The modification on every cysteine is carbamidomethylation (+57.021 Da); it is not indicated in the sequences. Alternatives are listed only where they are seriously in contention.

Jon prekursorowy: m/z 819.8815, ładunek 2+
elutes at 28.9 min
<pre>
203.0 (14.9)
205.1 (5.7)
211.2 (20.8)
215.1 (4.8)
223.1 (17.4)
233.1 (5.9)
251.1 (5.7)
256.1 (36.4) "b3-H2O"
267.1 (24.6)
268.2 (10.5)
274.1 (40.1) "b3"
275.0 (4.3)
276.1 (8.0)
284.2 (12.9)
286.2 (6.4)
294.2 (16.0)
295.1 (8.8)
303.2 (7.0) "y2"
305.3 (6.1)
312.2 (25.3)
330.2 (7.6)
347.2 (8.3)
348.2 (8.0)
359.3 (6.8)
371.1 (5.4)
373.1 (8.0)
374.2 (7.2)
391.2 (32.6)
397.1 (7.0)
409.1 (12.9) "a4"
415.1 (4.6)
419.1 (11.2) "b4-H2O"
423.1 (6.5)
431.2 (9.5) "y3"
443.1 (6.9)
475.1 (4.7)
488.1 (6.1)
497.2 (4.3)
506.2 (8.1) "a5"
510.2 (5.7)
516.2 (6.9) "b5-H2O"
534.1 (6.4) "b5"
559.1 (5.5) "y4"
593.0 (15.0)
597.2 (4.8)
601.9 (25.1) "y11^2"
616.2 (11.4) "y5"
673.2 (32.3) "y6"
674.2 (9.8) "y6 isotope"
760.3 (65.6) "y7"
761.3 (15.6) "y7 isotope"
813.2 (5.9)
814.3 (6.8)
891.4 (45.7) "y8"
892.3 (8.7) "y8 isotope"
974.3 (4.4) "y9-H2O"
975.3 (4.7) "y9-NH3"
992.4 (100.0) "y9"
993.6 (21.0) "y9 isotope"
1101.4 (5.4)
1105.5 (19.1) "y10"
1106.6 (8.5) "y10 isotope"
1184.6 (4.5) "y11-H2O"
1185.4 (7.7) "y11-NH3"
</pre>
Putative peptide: ADSYPITMSGGQQQR (0.99)
Modified residues: none | Precursor error: +1.0 ppm | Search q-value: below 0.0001 | From protein: Probable amino-acid import ATP-binding protein YxeO (yxeO, P54954) | Stretches of unproven order: A1-S3, Q14-R15

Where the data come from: This one is from Bacillus subtilis subsp. subtilis NCIB 3610 = ATCC 6051 = DSM 10. Experimental condition: strain: NCIB 3610; material: pellicle biofilm cells; time: 32 h. The digest was prepared with trypsin. The spectra were recorded with HCD fragmentation. Expect fragment mass errors of up to 0.5 m/z.